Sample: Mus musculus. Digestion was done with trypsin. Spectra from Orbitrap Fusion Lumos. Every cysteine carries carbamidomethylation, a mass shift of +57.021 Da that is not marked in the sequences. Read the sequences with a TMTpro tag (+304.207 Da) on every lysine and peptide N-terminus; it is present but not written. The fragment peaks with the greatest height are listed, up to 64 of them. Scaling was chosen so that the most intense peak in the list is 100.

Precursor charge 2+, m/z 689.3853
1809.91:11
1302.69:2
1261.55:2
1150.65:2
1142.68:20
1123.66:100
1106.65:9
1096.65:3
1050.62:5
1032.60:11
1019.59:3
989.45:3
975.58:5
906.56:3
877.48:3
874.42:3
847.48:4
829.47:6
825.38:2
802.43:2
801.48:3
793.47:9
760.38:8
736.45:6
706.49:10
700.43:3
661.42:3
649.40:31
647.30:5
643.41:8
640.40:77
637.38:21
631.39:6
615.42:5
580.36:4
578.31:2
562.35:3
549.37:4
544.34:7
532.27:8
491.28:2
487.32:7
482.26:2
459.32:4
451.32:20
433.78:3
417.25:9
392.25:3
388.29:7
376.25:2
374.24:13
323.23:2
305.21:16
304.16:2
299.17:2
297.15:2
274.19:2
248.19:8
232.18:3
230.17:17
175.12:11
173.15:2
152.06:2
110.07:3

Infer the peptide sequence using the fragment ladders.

The 2+ precursor at m/z 689.3853 corresponds to a neutral mass of 1376.756 Da.

y fragments, read from the C-terminus, starting with one water and one proton (19.018):
y1 451.32: +432.30 = K(+304.21)
y2 580.36: +129.04 = E
y3 637.38: +57.02 = G
y4 736.45: +99.07 = V
y5 793.47: +57.02 = G
y6 906.56: +113.09 = L/I
From the last y ion up to MH+: 471.20 = S(+79.97) with the terminal +304.21

matched_peptide = S[+79.9663]LGVGEK; calculated_mass = 1376.756 Da. The ladders do not distinguish L from I.

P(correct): 99%
Interpreted peaks: 305.21 is tag ion; 451.32 is y(1); 487.32 is b(2)-H3PO4; 544.34 is b(3)-H3PO4; 562.35 is y(2)-H2O; 580.36 is y(2); 637.38 is y(3); 640.40 is precursor-H3PO4 2+; 643.41 is b(4)-H3PO4; 700.43 is b(5)-H3PO4; 736.45 is y(4); 793.47 is y(5); 829.47 is b(6)-H3PO4; 906.56 is y(6)